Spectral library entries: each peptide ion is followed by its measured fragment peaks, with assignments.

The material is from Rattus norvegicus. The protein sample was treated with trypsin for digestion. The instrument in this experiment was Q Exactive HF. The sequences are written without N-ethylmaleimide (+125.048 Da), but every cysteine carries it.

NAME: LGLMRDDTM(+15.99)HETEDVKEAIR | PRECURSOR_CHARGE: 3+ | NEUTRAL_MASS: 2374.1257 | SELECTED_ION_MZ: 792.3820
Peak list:
    771.047 100.0% = p-CH4SO+++
    1060.561 63.8% = y9
    765.377 38.5%
    715.444 29.5% = y6
    1189.603 27.8% = y10
    1049.474 27.4% = b9
    959.513 26.1% = y8
    658.285 25.4% = b11++
    765.045 25.1%
    175.118 21.8% = y1
    830.472 21.1% = y7
    663.836 20.2% = y11++
    801.392 20.0% = b7
    626.289 20.0%
    579.771 19.7%
    985.476 18.5% = b9-CH4SO
    616.372 18.3% = y5
    786.374 18.0% = p-H2O+++
    593.771 16.9% = b10++
    830.848 15.7% = b14++
    561.771 14.7%
    547.772 14.7%
    798.852 14.2%
    831.324 11.8%
    488.281 11.2% = y4
    359.239 10.8% = y3
    644.292 9.7%
    902.439 9.5% = b8
    676.818 8.6%
    756.378 8.5%
    650.396 8.1%
    595.300 7.4% = y10++
    530.780 7.0% = y9++
    1171.579 6.7% = y10-H2O
    1326.653 6.7% = y11
    708.811 6.7% = b12++
    686.360 6.1% = b6
    267.108 5.9% = int(HE)
    957.471 5.8%
    941.476 5.8%
    1083.533 5.6%
    788.373 5.6%
    654.823 5.4% = y11-H2O++
    933.415 5.2%
    755.870 5.1%
    773.831 4.8% = b13++ 13C
    759.370 4.7%
    699.805 4.6% = b12-H2O++
    1123.532 4.5%
    734.348 4.4%
    869.413 4.4%
    171.112 4.4% = b2
    741.331 4.1%
    209.103 4.1%
    848.378 4.0%
    1186.523 4.0% = b10
    880.892 4.0%
    667.811 3.9%
    1122.525 3.9% = y19-H2O++
    773.334 3.9% = b13++
    1099.516 3.9%
    254.148 3.9%
    284.195 3.8% = b3
    781.384 3.8%
END
How sure: 0.99

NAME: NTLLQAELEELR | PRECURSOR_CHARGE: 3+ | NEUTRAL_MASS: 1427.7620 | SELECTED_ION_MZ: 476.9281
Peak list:
    546.287 100.0% = y4
    659.370 92.2% = y5
    288.202 63.5% = y2
    102.055 63.1% = imm E
    175.119 54.5% = y1
    417.244 52.6% = y3
    329.181 46.8% = b3
    216.097 38.4% = b2
    859.449 27.1% = y7
    311.170 25.1% = b3-H2O
    788.415 23.7% = y6
    442.267 23.6% = b4
    215.138 22.2% = int(TL)
    651.343 21.2%
    275.175 21.0%
    528.275 20.1% = y4-H2O
    188.102 19.3% = a2
    197.128 17.7% = int(TL-H2O)
    770.397 17.2% = b7
    101.071 16.6% = imm Q
    201.086 16.5% = int(AE)
    301.187 15.4% = a3
    158.092 12.5% = y1-NH3
    243.132 12.0% = int(EL)
    199.180 11.7% = int(LL-CO)
    129.066 11.4%
    271.176 11.4% = y2-NH3
    143.081 11.2%
    242.149 10.9% = int(LQ)
    198.087 10.6% = b2-H2O
    112.112 9.8%
    225.124 9.6% = int(EL-H2O)
    624.338 9.5% = b6-NH3
    485.253 9.4% = y8-H2O++
    641.360 9.3% = b6
    171.076 8.9%
    623.347 8.8% = b6-H2O
    130.049 8.2%
    283.175 7.9%
    227.174 7.8% = int(LL)
    372.174 7.0% = int(ELE)
    259.091 6.9% = int(EE)
    529.266 6.6%
    642.353 6.4%
    424.255 6.3% = b4-H2O
    173.092 6.2% = int(AE-CO)
    399.232 6.2% = y3-H2O
    987.500 6.0% = y8
    200.102 6.0% = int(QA)
    970.479 5.8% = y8-NH3
    285.663 5.7%
    552.310 5.6% = b5-H2O
    312.154 5.4% = b3-NH3
    570.322 5.3% = b5
    553.298 5.2% = b5-NH3
    155.081 5.2%
    355.235 4.8% = int(LLQ)
    115.087 4.8%
    156.113 4.6%
    382.207 4.3%
    312.117 4.1%
    162.091 4.1%
    488.283 3.7%
    753.382 3.7% = b7-NH3
END
How sure: 0.99

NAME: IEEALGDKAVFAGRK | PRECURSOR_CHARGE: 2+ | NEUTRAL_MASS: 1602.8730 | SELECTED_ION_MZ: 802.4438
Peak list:
    1048.588 100.0% = y10
    129.102 92.3% = y1-H2O
    1127.489 82.3%
    738.395 81.7%
    243.133 72.1% = b2
    201.087 71.6%
    681.378 64.6% = y13++
    1274.568 64.6%
    173.092 62.5%
    443.212 59.6% = b4
    329.144 58.9%
    692.808 57.1%
    748.451 55.4% = y7
    876.543 51.4% = y8
    372.177 50.0% = b3
    963.435 48.5%
    1126.485 39.0%
    964.419 38.5%
    215.138 37.6% = a2
    136.076 37.4%
    745.900 35.0% = y14++
    578.338 31.2% = y5
    616.858 30.2% = y12++
    1161.666 27.1% = y11
    147.113 26.9% = y1
    267.108 26.1%
    693.298 25.9%
    130.065 25.6%
    762.384 25.5%
    735.363 25.3%
    562.318 25.0%
    175.119 24.9%
    617.343 23.9%
    332.228 23.5%
    1273.543 23.2%
    991.560 23.0% = y9
    749.444 23.0%
    581.341 22.9% = y11++
    210.025 22.0%
    734.363 21.5%
    130.086 21.4% = y1-NH3
    330.143 19.1%
    1232.716 18.6% = y12
    402.235 18.2%
    1275.550 17.9%
    248.139 17.6%
    1083.556 17.5%
    1125.497 17.2%
    431.271 17.1% = y4
    360.233 16.5% = y3
    962.419 16.0%
    793.929 15.9% = p-NH3++
    1385.571 14.9%
    920.490 14.9%
    729.392 14.8% = b14++
    728.353 14.6% = b7
    377.156 14.6%
    677.418 14.5% = y6
    178.053 14.4%
    1233.685 14.4%
    120.081 13.6% = imm F
    1095.560 12.7%
    1094.560 12.6%
    927.470 12.3% = b9
END
How sure: 0.99